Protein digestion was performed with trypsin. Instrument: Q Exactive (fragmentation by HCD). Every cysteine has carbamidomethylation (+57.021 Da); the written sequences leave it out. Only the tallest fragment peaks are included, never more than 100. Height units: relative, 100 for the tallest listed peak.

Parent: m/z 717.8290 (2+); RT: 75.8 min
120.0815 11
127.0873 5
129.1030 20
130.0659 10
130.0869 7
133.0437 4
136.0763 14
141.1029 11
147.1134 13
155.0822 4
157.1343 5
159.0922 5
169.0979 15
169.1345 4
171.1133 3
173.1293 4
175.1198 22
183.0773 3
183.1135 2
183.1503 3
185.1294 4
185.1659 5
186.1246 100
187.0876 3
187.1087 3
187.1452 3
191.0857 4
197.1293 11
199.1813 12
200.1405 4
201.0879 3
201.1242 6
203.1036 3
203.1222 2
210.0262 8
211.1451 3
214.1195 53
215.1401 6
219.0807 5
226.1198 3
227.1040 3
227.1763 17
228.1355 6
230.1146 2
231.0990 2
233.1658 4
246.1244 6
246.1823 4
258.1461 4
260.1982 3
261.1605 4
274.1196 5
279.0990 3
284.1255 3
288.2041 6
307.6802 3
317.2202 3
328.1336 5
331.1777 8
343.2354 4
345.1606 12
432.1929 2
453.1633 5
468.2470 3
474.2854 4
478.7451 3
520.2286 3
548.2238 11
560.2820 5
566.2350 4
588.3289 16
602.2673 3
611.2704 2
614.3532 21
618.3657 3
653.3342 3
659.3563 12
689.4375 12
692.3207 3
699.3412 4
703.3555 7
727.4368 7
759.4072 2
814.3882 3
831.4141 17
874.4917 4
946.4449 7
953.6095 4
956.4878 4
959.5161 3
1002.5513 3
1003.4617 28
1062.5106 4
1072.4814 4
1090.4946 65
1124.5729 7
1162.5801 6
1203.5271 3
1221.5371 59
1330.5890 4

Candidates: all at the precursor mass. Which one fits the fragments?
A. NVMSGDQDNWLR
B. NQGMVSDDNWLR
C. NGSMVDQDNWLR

A: NVMSGDQDNWLR. Series b and y, matched ions: 14 for A, 5 for B and 7 for C.

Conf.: secure
Fragment matches: 159.0922 immonium W | 175.1198 y1 | 186.1246 a2 | 191.0857 internal MS-CO | 214.1195 b2 | 219.0807 internal MS | 288.2041 y2 | 328.1336 b3-NH3 | 345.1606 b3 | 432.1929 b4 | 474.2854 y3 | 588.3289 y4 | 602.2673 y10-H2O²⁺ | 611.2704 y10²⁺ | 703.3555 y5 | 814.3882 y6-NH3 | 831.4141 y6 | 946.4449 y7 | 1003.4617 y8 | 1072.4814 y9-H2O | 1090.4946 y9 | 1203.5271 y10-H2O | 1221.5371 y10